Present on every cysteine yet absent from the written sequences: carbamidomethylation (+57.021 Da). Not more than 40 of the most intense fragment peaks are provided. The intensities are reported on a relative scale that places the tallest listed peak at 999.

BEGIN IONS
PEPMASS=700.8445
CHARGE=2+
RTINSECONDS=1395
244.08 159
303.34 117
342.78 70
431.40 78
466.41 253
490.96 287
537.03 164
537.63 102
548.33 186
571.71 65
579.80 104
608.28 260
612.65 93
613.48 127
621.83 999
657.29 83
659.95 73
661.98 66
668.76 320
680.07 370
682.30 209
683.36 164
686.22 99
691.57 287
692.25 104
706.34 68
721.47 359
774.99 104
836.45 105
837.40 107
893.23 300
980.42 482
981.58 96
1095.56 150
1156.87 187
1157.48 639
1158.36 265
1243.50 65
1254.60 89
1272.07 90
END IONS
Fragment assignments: 303.34 is y2, 466.41 is y3, 490.96 is y9^2, 537.03 is y4, 548.33 is y10^2, 608.28 is y5, 621.83 is y11^2, 657.29 is y12^2, 661.98 is b7-H2O, 680.07 is b7, 691.57 is p-H2O^2, 721.47 is y6, 836.45 is y7, 893.23 is y8, 980.42 is y9, 981.58 is y9 M+1, 1095.56 is y10, 1254.60 is b12
Candidate peptides:
1) SAFDSGDLAAYRK (confidence 99%)
Modifications: none | Elemental formula: C61H93N17O21 | Theoretical neutral mass: 1399.6732 Da | Mass error: +0.9 ppm | Share of listed intensity explained: 59% | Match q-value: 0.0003 | Observed mass: 1399.674 Da | Order taken from the database: none

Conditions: Organism: Akkermansia muciniphila ATCC BAA-835. Proteins were proteolysed with trypsin. Instrument: LTQ Orbitrap (fragmentation by CID). MS2 resolution: low (0.5 m/z tolerance).